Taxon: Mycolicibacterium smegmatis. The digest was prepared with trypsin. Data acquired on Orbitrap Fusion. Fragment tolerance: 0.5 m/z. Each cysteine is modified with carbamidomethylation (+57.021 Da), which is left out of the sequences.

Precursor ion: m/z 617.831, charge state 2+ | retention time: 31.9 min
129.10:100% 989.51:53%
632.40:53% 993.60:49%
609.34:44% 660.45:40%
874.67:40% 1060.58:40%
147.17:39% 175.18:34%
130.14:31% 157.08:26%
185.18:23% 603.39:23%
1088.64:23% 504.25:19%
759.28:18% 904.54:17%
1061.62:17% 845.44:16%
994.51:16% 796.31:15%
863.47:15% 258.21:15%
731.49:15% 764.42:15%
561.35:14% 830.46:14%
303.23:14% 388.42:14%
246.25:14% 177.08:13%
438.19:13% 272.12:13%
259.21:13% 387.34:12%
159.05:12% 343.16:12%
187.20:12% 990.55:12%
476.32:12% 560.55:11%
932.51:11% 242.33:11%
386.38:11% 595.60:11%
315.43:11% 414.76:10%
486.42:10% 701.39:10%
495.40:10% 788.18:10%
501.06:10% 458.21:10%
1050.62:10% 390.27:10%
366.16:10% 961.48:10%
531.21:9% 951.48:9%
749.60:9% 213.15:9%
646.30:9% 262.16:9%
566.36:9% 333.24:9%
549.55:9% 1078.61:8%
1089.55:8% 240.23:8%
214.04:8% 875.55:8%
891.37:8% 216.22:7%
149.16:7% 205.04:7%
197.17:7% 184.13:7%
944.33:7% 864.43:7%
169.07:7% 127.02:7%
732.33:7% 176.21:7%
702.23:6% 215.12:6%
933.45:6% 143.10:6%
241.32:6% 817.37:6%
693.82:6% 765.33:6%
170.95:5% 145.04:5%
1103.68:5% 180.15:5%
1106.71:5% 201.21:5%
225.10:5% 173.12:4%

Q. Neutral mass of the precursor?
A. With 1.00728 as the proton mass, (m/z − 1.00728) × 2 = 1233.647 Da.

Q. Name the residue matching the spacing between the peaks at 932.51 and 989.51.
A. The residue mass of glycine (G) is 57.02, which matches the gap of 57.00.

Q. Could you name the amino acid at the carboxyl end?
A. Lysine, i.e. K.

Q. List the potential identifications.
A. RGFGVDVGGSGVK
Confidence: very high, 99%

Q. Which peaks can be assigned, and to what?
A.
147.17,y1 +K
246.25,y2 +V
303.23,y3 +G
390.27,y4 +S
504.25,y6 +GG
603.39,y7 +V
874.67,y10 +GVD
1078.61,y12 +GF
632.40,b6
731.49,b7 +V
845.44,b9 +GG
932.51,b10 +S
989.51,b11 +G
1088.64,b12 +V
701.39,y8-NH3
197.17,b2-NH3
343.16,b3-H2O
129.10,a1
333.24,a3
904.54,a10
732.33,b7 iso1
875.55,y10 iso1
933.45,b10 iso1
990.55,b11 iso1
1089.55,b12 iso1

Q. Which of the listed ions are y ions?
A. y1, y2, y3, y4, y6, y7, y10 and y12.